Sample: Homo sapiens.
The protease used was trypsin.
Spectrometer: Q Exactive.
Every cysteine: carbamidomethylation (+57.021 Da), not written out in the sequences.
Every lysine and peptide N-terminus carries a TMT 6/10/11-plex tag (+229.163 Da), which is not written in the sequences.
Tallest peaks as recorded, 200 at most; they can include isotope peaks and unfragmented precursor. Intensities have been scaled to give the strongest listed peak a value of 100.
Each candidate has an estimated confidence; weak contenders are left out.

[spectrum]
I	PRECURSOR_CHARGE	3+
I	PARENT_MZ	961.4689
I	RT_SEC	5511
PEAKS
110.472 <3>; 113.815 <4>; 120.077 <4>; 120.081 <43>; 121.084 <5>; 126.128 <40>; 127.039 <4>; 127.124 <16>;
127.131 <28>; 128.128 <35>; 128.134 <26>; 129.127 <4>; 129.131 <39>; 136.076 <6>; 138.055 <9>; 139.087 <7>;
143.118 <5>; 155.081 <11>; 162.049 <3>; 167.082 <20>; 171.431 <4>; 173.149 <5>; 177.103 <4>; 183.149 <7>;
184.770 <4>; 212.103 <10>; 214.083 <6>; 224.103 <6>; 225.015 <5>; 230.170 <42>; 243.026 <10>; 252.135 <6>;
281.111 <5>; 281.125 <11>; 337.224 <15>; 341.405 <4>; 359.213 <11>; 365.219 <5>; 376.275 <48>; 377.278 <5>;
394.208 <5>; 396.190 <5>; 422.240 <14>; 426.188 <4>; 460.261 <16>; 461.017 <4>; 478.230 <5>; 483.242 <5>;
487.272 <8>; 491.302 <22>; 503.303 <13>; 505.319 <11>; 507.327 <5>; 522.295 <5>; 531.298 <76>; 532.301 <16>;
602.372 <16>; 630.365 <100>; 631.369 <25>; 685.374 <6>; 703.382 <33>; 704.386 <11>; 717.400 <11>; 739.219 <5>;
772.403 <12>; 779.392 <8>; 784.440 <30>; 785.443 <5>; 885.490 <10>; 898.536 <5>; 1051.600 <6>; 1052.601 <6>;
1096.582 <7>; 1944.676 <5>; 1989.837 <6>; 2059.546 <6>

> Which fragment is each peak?
376.28 = y1 +K, 491.30 = y2 +D, 703.38 = y4 +PD, 359.21 = b1 +E, 460.26 = b2 +T, 531.30 = b3 +A, 630.37 = b4 +V, 784.44 = b6 +PG, 1051.60 = b9 +PLG, 685.37 = y4-H2O, 772.40 = y5-H3PO4, 885.49 = y6-H3PO4, 1096.58 = y8-H3PO4, 503.30 = a3, 602.37 = a4, 155.08 = int PG, 212.10 = int PN, 252.14 = int PGP, 365.22 = int PGPL, 422.24 = int PGPLG, 230.17 = intact tag, 126.13 = reporter ion, 127.12 = reporter ion, 127.13 = reporter ion, 128.13 = reporter ion, 128.13 = reporter ion, 129.13 = reporter ion, 129.13 = reporter ion, 377.28 = y1 iso1, 532.30 = b3 iso1, 631.37 = b4 iso1, 704.39 = y4 iso1, 785.44 = b6 iso1, 1052.60 = b9 iso1

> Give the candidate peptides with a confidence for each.
ETAVPGPLGIEDIS(+79.97)PNLS(+79.97)PDDK
Confidence: 99%

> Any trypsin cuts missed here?
No missed cleavages.

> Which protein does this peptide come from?
TP53-binding protein 1 (TP53BP1, Q12888), residues 1413 to 1434.

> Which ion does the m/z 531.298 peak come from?
m/z 531.298 is assigned as b3, that is, the first 3 residues (ETA), charge 1+.